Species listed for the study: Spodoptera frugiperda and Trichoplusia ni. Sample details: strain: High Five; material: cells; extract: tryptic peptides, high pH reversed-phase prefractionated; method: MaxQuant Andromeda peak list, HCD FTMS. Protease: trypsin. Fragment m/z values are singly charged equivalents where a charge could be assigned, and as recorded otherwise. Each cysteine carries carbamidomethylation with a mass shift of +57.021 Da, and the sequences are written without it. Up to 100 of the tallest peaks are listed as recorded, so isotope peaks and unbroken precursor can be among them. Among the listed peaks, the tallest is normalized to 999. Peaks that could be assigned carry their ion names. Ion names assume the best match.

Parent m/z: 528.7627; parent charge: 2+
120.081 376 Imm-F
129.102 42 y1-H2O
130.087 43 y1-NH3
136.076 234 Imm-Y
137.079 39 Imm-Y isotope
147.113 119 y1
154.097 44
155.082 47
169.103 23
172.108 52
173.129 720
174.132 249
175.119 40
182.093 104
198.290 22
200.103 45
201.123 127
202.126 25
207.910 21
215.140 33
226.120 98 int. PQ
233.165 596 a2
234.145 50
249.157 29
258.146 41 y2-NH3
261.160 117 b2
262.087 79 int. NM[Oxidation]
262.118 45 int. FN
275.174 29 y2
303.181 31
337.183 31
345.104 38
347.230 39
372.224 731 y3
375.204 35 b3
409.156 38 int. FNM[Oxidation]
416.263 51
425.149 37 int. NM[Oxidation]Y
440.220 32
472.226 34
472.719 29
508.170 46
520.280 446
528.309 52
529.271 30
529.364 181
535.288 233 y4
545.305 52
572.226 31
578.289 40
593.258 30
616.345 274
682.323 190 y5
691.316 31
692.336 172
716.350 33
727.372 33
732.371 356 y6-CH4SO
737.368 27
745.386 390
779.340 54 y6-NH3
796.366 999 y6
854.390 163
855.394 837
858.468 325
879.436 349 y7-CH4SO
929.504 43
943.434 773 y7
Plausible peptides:
- IFNM[Oxidation]YPQK (secure)
Matched intensity: 52%
Bonds covered: 7 of 7
Protein match: dihydropyrimidinase (LOC113497922, A0A7E5VYW0)
Precursor neutral mass: 1055.511 Da
Residues the ladder does not order: none